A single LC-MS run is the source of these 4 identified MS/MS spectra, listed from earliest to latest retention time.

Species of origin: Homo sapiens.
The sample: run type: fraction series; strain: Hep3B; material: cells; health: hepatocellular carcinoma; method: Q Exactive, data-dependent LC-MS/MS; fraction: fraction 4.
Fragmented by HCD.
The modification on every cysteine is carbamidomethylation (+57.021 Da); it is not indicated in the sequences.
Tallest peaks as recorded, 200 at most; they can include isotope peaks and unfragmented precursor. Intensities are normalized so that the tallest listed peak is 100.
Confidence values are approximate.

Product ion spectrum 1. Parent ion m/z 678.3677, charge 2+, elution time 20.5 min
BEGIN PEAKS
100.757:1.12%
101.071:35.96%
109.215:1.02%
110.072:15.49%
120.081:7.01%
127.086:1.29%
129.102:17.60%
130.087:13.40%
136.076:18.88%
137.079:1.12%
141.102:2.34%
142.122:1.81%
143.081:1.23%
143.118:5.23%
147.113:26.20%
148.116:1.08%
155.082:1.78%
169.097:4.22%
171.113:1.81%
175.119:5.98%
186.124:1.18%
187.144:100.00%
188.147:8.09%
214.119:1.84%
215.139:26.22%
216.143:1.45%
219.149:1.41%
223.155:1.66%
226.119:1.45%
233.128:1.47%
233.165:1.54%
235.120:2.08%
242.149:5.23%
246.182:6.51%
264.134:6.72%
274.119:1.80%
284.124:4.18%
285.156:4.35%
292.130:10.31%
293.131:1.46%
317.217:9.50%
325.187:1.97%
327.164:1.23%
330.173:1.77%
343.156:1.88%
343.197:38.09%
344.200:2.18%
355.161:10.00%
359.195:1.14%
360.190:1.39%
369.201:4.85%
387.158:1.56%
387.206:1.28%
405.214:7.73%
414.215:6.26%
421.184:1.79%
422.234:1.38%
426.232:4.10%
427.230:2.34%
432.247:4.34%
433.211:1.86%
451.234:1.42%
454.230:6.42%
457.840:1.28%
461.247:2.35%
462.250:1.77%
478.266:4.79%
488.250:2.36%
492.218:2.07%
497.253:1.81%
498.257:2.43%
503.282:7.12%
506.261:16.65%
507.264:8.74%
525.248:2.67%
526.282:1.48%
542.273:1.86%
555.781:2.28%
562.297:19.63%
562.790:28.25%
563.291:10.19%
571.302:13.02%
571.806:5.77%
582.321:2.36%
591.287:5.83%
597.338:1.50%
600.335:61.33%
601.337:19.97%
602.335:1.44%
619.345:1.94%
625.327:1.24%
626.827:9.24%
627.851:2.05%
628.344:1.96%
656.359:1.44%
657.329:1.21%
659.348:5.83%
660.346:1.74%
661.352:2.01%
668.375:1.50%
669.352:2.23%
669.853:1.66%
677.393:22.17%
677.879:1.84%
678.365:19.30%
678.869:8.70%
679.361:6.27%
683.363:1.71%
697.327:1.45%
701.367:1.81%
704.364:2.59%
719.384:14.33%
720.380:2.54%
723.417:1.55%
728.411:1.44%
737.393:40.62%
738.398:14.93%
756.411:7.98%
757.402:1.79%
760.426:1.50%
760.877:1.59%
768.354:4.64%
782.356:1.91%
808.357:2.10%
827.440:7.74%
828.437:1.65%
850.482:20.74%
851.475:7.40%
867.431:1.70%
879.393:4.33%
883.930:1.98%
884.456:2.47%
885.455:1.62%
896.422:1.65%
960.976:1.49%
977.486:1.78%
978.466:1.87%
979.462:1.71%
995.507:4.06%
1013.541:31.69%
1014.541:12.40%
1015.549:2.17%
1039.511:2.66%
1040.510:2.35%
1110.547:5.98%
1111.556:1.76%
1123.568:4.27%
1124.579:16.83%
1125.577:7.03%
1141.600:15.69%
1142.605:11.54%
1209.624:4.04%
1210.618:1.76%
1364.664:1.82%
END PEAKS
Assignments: 187.14 a2, 600.34 y6, 737.39 y7, 343.20 b3, 101.07 imm(Q), 1013.54 y9, 562.79 y10-NH3++, 215.14 b2, 147.11 y1, 850.48 y8, 601.34 y6 M+1, 562.30 y10-H2O++, 678.37 precursor++, 136.08 imm(Y), 129.10 y1-H2O, 1124.58 y10-NH3, 506.26 b4, 1141.60 y10, 110.07 imm(H), 738.40 y7 M+1, 719.38 y7-H2O, 130.09 y1-NH3, 571.30 y10++, 1014.54 y9 M+1, 1142.61 y10 M+1, 292.13 int. QY, 563.29 y10-NH3++ M+1, 355.16 int. PADA, 317.22 y3, 507.26 b4 M+1, 678.87 precursor++ M+1, 188.15 a2 M+1, 756.41 b6, 405.21 int. IQY, 503.28 y5, 1125.58 y10-NH3 M+1, 264.13 int. QY-CO, 246.18 y2, 454.23 int. PADAV, 414.22 int. YIH, 1110.55 b10, 571.81 y10++ M+1, 143.12 int. AV-CO, 242.15 int. IQ, 369.20 y7++, 478.27 a4, 432.25 y4, 169.10 int. PA, 284.12 int. PAD, 1209.62 b11, 1039.51 b9, 720.38 y7-H2O M+1, 488.25 b4-H2O, 582.32 y6-H2O, 1040.51 b9 M+1, 427.23 b7++, 141.10 int. PA-CO, 555.78 b10++, 344.20 b3 M+1, 1015.55 y9 M+2, 235.12 int. HP, 627.85 y11++, 325.19 b3-H2O, 619.35 b5, 542.27 int. QYIH, 171.11 int. AV, 421.18 int. HPAD, 1111.56 b10 M+1, 1210.62 b11 M+1, 293.13 int. QY M+1, 216.14 b2 M+1, 728.41 a6, 137.08 imm(Y) M+1, 148.12 y1 M+1
Candidate: TIQYIHPADAVK
Confidence: very strong
Backbone bonds with an ion: 11 of 11

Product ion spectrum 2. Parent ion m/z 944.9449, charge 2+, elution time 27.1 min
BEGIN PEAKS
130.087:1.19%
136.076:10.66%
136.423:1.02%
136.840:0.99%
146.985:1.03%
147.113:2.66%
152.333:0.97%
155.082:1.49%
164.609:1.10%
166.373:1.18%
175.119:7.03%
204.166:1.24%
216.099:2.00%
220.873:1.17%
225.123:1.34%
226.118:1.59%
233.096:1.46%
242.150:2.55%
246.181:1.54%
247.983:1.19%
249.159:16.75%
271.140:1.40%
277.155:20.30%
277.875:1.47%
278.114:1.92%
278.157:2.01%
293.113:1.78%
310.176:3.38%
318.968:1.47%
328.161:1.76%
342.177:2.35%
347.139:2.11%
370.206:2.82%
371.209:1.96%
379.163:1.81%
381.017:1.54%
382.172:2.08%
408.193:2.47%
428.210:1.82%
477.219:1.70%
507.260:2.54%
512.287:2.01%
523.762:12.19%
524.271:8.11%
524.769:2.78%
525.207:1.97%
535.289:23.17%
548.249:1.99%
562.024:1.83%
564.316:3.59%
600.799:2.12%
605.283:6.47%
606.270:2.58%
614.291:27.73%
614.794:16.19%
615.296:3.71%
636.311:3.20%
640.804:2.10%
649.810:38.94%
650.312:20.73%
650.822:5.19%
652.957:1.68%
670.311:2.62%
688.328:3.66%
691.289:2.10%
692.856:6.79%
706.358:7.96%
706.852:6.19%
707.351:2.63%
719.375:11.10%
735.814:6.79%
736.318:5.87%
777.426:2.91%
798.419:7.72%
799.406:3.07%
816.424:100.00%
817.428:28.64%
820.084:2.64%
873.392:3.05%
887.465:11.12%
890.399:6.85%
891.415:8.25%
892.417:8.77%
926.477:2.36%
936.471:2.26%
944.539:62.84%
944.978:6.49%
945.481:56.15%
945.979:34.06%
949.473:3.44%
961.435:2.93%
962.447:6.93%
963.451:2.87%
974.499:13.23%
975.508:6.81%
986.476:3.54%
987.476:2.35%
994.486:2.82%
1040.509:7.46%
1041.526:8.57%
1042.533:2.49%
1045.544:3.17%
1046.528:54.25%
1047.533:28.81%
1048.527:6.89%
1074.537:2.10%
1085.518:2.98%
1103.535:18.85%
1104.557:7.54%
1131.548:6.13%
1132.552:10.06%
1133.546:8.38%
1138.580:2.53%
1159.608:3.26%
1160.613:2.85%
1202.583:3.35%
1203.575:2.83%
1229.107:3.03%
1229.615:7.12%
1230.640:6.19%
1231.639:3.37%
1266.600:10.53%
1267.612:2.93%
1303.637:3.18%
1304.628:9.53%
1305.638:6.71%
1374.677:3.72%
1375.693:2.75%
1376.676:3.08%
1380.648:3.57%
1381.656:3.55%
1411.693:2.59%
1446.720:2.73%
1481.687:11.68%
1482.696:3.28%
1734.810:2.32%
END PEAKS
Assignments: 816.42 y7, 817.43 y7 M+1, 535.29 y4, 277.16 b2, 1103.54 y10, 249.16 a2, 974.50 y9, 1481.69 y13, 887.47 y8, 719.38 y6, 136.08 imm(Y), 1266.60 y11, 798.42 y7-H2O, 975.51 y9 M+1, 605.28 b5-H2O, 1380.65 y12, 1381.66 y12 M+1, 310.18 y2, 1482.70 y13 M+1, 799.41 y7-NH3, 1085.52 y10-H2O, 1267.61 y11 M+1, 147.11 y1, 507.26 int. PPSPQ, 408.19 b3, 347.14 int. MTN, 278.16 b2 M+1, 216.10 int. TN, 278.11 int. NY, 379.16 int. TNY, 293.11 int. YE, 226.12 int. PQ, 233.10 int. MT, 130.09 y1-NH3
Candidate: YLMTNYESAPPSPQYK
Confidence: very strong
Backbone bonds with an ion: 12 of 15

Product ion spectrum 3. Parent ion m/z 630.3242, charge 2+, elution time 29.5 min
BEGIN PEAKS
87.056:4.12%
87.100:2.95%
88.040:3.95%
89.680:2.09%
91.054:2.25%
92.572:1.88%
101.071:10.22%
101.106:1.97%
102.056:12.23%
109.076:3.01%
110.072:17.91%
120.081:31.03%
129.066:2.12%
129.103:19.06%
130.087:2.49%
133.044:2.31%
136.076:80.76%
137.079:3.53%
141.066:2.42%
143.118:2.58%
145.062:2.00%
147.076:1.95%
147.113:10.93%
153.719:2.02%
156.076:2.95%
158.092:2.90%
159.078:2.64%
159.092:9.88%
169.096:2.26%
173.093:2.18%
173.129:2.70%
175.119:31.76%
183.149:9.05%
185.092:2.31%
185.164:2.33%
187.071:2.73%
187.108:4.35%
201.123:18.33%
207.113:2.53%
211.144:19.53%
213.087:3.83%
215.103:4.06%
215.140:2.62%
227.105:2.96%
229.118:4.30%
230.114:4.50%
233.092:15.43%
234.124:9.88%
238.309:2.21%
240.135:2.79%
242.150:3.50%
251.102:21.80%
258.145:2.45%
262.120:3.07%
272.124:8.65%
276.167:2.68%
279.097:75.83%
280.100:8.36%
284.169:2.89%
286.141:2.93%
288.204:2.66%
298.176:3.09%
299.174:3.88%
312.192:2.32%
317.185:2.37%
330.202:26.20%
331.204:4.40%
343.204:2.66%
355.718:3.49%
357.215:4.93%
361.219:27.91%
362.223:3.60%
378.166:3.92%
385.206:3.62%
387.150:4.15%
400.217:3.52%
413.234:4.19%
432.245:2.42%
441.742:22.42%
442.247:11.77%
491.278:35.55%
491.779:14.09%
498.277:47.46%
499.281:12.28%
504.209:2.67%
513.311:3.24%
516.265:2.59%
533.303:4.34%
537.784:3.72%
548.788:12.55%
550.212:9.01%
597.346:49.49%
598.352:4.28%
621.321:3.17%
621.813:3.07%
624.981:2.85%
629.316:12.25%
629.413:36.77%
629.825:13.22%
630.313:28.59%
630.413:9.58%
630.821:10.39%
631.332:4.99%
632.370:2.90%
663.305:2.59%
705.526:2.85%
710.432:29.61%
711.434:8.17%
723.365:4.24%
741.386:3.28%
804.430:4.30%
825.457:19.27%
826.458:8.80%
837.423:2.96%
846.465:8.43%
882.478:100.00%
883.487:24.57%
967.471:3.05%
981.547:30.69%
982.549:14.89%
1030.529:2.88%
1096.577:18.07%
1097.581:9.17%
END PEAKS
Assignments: 882.48 y8, 136.08 imm(Y), 279.10 b2, 597.35 y5, 498.28 y4, 491.28 y9++, 175.12 y1, 981.55 y9, 710.43 y6, 361.22 y3, 883.49 y8 M+1, 441.74 y8++, 251.10 a2, 825.46 y7, 201.12 int. DI-CO, 1096.58 y10, 110.07 imm(H), 982.55 y9 M+1, 491.78 y9++ M+1, 548.79 y10++, 499.28 y4 M+1, 442.25 y8++ M+1, 1097.58 y10 M+1, 550.21 b5, 826.46 y7 M+1, 272.12 int. DVG, 280.10 b2 M+1, 711.43 y6 M+1, 187.11 int. SV, 229.12 int. DI, 598.35 y5 M+1, 413.23 y7++, 387.15 int. DVGD, 215.10 int. DV, 88.04 imm(D), 378.17 b3, 299.17 y5++, 385.21 int. VGDI, 362.22 y3 M+1, 137.08 imm(Y) M+1, 355.72 y6++, 621.32 precursor-H2O++, 621.81 precursor-NH3++, 286.14 int. GDI, 158.09 y1-NH3, 343.20 y3-H2O, 663.31 b6, 169.10 int. SV-H2O
Candidate: YDVGDIVHSVR
Confidence: very strong
Backbone bonds with an ion: 9 of 10

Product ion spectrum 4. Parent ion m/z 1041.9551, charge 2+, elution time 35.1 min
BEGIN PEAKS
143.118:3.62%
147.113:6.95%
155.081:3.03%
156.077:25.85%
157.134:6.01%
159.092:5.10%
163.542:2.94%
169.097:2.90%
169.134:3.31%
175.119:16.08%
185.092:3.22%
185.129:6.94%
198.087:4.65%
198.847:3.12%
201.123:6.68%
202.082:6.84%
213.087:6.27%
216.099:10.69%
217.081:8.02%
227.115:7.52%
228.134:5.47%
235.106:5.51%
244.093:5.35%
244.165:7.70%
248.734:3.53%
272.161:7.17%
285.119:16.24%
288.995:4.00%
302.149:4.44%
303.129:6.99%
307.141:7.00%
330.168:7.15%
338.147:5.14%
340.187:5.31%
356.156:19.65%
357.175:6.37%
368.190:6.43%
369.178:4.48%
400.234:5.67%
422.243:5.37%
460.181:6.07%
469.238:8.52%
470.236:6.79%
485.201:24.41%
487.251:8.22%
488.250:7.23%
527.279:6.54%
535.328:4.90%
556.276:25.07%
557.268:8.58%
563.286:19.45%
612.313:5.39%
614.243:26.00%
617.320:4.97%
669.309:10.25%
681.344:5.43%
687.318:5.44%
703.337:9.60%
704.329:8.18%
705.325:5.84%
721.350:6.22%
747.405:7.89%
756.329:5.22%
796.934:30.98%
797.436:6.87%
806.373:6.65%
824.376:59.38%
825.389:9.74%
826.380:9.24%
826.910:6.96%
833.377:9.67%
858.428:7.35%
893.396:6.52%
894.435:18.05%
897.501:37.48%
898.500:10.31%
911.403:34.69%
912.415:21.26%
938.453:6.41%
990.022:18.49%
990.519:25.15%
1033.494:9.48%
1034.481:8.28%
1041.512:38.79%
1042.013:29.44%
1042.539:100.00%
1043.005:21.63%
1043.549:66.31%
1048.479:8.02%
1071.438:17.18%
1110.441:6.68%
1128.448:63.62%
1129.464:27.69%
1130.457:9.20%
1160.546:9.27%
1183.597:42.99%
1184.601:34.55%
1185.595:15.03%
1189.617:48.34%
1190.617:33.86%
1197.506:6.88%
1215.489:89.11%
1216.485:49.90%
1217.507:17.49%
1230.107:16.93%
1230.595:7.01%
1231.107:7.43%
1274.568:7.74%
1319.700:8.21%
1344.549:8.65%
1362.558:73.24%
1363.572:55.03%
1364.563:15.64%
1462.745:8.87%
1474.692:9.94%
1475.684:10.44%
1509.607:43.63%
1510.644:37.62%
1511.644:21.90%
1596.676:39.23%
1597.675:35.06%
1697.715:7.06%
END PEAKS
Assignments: 1215.49 y11, 1362.56 y12, 1128.45 y10, 824.38 y7, 1363.57 y12 M+1, 1216.49 y11 M+1, 1509.61 y13, 1596.68 y14, 1597.68 y14 M+1, 911.40 y8, 614.24 y5, 156.08 y1, 556.28 b6-H2O, 485.20 y4, 356.16 y3, 1071.44 y9, 285.12 int. SNT-H2O, 1364.56 y12 M+2, 216.10 int. NT, 669.31 int. PIEEEA, 703.34 b7-H2O, 1344.55 y12-H2O, 469.24 b5-H2O, 487.25 b5, 704.33 b7-NH3, 244.17 a3, 227.12 y2, 272.16 b3, 1697.72 y15, 303.13 int. SNT, 185.13 b2, 202.08 int. SN, 1110.44 y10-H2O, 806.37 y7-H2O, 893.40 y8-H2O, 368.19 b4-H2O, 721.35 b7, 157.13 a2, 235.11 int. SF, 340.19 int. PIE, 338.15 y3-H2O, 198.09 int. NT-H2O, 369.18 b4-NH3, 185.09 int. SP
Candidate: LASNTSFFSGCSPIEEEAH
Confidence: very strong
Backbone bonds with an ion: 16 of 18